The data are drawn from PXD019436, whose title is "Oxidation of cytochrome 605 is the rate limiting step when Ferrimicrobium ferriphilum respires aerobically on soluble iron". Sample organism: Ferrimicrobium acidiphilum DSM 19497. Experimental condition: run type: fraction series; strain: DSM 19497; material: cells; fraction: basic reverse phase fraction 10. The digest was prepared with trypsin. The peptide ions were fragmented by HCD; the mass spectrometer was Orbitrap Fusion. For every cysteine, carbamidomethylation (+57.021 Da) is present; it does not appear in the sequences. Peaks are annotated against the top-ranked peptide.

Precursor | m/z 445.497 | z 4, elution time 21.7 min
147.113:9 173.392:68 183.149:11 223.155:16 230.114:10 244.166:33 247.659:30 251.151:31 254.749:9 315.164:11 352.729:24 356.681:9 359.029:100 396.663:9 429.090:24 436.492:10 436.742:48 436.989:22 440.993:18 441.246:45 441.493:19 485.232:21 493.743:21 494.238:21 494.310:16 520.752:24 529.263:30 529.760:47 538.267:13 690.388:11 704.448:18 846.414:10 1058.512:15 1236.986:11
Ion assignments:
ion	m/z
y1 +K	147.113
y2 +P	244.166
y4 +HI	494.310
y4++	247.659
y6 +PI	704.448
y6++	352.729
b2 +QT	230.114
b11++	538.267
b10-H2O++	493.743
b10-NH3++	494.238
b11-NH3	1058.512
b11-H2O++	529.263
b11-NH3++	529.760
precursor-H2O++++	440.993
precursor-NH3++++	441.246
int. IH-CO	223.155
int. IH	251.151
precursor-NH3++++ isotope	441.493
Top hit: QTHGIHTATGAPIHIPK (prob. 0.90)
Modifications: none
Theoretical neutral mass: 1777.9588 Da
Share of listed intensity explained: 51%
Bonds covered: 5 of 16
Protein: Signal peptidase I (sipT, A0A0D8FXK4)
Precursor neutral mass: 1777.959 Da
Cleavage: one end was not made by the enzyme
Residues the ladder does not order: Q1-T2, H3-A11, P12-I13, H14-I15